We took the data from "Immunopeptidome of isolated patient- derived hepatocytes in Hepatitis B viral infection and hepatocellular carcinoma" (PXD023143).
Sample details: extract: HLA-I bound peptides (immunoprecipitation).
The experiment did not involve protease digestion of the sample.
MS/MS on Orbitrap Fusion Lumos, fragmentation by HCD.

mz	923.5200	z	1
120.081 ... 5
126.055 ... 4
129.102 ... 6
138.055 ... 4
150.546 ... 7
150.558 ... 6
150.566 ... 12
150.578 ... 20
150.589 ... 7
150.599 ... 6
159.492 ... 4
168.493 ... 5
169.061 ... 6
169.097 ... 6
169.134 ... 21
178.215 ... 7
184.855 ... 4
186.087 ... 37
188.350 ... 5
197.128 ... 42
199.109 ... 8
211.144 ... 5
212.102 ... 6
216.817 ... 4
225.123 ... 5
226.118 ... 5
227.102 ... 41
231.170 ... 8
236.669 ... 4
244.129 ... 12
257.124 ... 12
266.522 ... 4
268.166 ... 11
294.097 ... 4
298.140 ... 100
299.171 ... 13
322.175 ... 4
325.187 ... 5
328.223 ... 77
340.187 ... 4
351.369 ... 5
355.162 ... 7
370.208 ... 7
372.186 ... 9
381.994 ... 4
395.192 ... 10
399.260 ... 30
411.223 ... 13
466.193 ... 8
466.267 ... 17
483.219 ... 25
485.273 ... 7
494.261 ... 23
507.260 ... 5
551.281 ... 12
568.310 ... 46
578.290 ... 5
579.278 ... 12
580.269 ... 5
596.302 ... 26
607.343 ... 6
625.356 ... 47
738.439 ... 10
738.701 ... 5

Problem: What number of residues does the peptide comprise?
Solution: Residue count: 9.

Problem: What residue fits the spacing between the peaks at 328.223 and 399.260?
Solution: A residue mass of 71.037, that of alanine (A), matches the observed gap of 71.037.

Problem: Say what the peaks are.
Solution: 231.170 -> y(2) +VI, 328.223 -> y(3) +P, 399.260 -> y(4) +A, 625.356 -> y(6) +PE, 738.439 -> y(7) +L, 186.087 -> b(2) +GQ, 299.171 -> b(3) +L, 596.302 -> b(6) +PEA, 607.343 -> y(6)-H2O, 507.260 -> b(5)-H2O, 578.290 -> b(6)-H2O, 579.278 -> b(6)-NH3, 568.310 -> a(6), 268.166 -> internal APV, 298.140 -> internal PEA, 322.175 -> internal LPE-H2O, 340.187 -> internal LPE, 395.192 -> internal PEAP, 411.223 -> internal LPEA, 494.261 -> internal PEAPV

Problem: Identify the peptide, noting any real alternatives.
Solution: GQLPEAPVI
ID confidence: near certain, 99%

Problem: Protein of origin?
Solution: Double-stranded RNA-specific adenosine deaminase (ADAR, P55265), residues 49 to 57.